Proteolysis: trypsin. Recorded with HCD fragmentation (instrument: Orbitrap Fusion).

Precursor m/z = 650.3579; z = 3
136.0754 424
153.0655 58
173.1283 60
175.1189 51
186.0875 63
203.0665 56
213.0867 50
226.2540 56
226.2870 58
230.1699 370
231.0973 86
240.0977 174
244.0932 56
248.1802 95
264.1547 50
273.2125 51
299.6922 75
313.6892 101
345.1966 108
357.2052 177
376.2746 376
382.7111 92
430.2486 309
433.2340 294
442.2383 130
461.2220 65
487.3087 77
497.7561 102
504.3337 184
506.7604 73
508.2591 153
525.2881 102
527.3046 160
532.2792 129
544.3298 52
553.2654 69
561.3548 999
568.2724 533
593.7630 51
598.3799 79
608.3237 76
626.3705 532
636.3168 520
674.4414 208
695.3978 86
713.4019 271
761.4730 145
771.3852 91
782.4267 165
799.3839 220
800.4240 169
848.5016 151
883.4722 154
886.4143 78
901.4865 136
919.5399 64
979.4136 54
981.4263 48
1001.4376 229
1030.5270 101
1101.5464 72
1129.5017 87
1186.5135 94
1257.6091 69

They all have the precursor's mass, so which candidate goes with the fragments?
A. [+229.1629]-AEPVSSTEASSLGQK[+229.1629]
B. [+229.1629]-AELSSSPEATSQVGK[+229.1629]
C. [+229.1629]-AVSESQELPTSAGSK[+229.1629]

Option A: [+229.1629]-AEPVSSTEASSLGQK[+229.1629].

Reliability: 0.99
Ions assigned: 561.3548 is y3, 626.3705 is b4, 376.2746 is y1, 230.1699 is intact tag, 430.2486 is b2, 713.4019 is b5, 674.4414 is y4, 504.3337 is y2, 800.4240 is b6, 782.4267 is b6-H2O, 527.3046 is b3, 883.4722 is b7-H2O, 848.5016 is y6, 761.4730 is y5, 901.4865 is b7, 1030.5270 is b8, 231.0973 is TE internal, 695.3978 is b5-H2O, 598.3799 is a4, 487.3087 is y2-NH3, 1257.6091 is b11-H2O, 919.5399 is y7, 186.0875 is GQ internal, 544.3298 is y3-NH3, 273.2125 is a1, 213.0867 is TE-H2O internal